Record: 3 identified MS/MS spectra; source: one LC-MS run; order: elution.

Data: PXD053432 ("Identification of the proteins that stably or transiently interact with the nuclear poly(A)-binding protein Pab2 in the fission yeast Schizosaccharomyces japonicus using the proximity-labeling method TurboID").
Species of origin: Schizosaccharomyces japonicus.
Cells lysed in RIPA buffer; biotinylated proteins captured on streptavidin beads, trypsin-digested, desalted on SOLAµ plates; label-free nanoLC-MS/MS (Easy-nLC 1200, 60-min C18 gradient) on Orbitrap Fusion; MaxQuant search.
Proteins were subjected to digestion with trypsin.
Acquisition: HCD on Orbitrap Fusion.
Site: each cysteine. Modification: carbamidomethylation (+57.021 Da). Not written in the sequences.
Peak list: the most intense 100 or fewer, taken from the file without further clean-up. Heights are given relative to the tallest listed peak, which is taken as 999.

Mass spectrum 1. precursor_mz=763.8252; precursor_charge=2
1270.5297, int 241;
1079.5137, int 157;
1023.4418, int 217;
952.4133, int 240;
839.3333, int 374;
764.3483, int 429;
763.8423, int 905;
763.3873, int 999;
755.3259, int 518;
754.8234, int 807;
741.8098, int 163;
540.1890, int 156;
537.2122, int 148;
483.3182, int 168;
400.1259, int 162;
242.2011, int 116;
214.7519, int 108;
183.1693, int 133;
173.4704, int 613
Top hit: QQCSAIDEEFDGK
Confidence: highly likely, 90%
PTMs: only the fixed ones
Precursor error: +0.2 ppm
Bond coverage: 3 of 12
Assigned peaks: 839.33 = y(7) | 952.41 = y(8) | 1270.53 = y(11) | 400.13 = b(3)-NH3 | 754.82 = p-H2O++ | 755.33 = p-H2O++ 13C

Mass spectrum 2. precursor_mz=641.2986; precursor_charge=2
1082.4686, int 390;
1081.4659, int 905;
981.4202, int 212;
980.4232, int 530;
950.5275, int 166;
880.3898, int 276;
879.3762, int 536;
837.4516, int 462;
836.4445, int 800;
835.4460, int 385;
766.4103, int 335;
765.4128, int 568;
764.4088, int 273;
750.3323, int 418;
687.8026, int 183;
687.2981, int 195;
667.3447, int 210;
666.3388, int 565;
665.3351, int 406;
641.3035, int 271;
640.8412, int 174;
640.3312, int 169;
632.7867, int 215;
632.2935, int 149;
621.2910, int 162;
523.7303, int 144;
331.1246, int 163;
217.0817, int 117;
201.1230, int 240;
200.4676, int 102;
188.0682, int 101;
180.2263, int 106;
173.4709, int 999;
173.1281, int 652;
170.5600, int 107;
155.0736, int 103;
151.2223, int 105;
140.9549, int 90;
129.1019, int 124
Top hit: SLTTEEMDDLK
Confidence: almost certain, 98%
PTMs: none
Precursor error: +1.6 ppm
Bond coverage: 5 of 10
Assigned peaks: 621.29 = y(5) | 750.33 = y(6) | 879.38 = y(7) | 980.42 = y(8) | 1081.47 = y(9) | 201.12 = b(2) | 129.10 = y(1)-H2O | 173.13 = a(2) | 632.29 = p-H2O++ | 632.79 = p-NH3++ | 981.42 = y(8) 13C | 1082.47 = y(9) 13C

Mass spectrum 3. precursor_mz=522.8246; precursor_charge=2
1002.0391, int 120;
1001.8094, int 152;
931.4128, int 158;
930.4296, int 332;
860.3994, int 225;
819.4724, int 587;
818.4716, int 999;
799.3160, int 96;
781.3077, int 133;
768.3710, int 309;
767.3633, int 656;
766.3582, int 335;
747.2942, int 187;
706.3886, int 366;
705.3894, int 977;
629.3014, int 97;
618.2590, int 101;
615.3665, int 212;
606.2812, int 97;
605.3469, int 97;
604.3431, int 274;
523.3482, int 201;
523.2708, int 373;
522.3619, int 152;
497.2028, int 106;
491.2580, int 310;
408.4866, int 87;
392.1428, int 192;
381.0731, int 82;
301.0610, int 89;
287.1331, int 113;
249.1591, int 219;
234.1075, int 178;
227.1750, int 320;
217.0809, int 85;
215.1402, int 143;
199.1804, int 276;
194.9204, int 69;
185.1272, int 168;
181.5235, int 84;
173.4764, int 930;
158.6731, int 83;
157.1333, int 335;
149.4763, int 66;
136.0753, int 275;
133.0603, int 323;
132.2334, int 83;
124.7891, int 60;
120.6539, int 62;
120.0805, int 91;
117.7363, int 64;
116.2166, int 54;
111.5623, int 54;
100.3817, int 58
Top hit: LLITLTQSR
Confidence: highly likely, 85%
PTMs: none
Precursor error: +0.7 ppm
Bond coverage: 4 of 8
Assigned peaks: 491.26 = y(4) | 604.34 = y(5) | 705.39 = y(6) | 818.47 = y(7) | 227.18 = b(2) | 199.18 = a(2) | 605.35 = y(5) 13C | 706.39 = y(6) 13C | 819.47 = y(7) 13C